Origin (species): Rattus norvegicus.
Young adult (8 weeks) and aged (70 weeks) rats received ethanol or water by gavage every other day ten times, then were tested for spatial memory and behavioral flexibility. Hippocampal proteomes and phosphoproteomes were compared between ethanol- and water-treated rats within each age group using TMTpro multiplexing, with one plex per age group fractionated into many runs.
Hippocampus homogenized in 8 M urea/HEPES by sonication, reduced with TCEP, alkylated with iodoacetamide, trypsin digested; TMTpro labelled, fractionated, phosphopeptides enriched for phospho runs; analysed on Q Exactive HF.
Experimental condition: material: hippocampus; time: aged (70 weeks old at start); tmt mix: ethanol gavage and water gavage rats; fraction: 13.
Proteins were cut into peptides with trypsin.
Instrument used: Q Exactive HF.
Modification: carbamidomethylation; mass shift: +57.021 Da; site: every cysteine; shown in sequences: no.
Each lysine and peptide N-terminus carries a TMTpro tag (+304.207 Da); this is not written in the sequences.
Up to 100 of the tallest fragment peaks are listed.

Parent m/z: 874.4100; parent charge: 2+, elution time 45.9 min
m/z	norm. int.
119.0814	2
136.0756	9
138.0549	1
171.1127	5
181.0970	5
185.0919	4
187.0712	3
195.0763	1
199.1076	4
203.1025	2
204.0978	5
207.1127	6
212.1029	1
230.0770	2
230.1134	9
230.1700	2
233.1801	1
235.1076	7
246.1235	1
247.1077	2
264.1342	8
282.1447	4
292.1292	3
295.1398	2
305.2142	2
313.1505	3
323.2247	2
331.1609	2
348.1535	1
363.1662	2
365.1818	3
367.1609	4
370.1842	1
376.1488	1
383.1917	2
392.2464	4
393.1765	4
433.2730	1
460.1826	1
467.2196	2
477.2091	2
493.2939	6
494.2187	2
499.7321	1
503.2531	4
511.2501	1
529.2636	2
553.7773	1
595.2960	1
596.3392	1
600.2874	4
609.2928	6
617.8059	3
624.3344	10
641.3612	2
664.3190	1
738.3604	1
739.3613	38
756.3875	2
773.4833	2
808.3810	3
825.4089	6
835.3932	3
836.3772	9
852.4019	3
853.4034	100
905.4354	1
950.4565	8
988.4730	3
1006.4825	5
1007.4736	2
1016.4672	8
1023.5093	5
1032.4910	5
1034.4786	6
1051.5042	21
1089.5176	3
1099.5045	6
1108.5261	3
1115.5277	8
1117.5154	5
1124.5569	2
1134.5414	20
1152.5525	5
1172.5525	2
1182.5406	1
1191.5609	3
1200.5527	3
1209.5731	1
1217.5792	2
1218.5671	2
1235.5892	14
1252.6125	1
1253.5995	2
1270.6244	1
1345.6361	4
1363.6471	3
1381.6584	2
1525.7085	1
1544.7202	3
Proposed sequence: STMDNPTTTQYAN
Estimated probability: 99%
Modified residues: only the fixed ones
Error: -0.0 ppm
Intensity explained: 73%
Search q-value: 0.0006
Taxon: Rattus norvegicus
Precursor neutral mass: 1746.805 Da
Fragment ions: 204.0978 y2+, 367.1609 y3+, 392.2464 b1+, 493.2939 b2+, 624.3344 b3+, 739.3613 b4+, 853.4034 b5+, 950.4565 b6+, 1051.5042 b7+, 1152.5525 b8+, 1253.5995 b9+, 1381.6584 b10+, 1544.7202 b11+, 187.0712 y2-NH3+, 477.2091 y4-H2O+, 835.3932 b5-H2O+, 836.3772 b5-NH3+, 1034.4786 b7-NH3+, 1134.5414 b8-H2O+, 1235.5892 b9-H2O+, 1363.6471 b10-H2O+, 596.3392 a3+, 825.4089 a5+, 1023.5093 a7+, 1124.5569 a8+, 171.1127 internal-PT-CO, 181.0970 internal-PT-H2O, 185.0919 internal-TT-H2O, 199.1076 internal-PT, 203.1025 internal-TT, 207.1127 internal-YA-CO, 212.1029 internal-NP, 230.0770 internal-DN, 230.1134 internal-TQ, 235.1076 internal-YA, 264.1342 internal-QY-CO, 292.1292 internal-QY, 295.1398 internal-NPT-H2O, 313.1505 internal-NPT, 331.1609 internal-TTQ, 363.1662 internal-QYA, 393.1765 internal-TQY, 529.2636 internal-PTTTQ, 136.0756 Y immonium, 305.2142 cleaved tag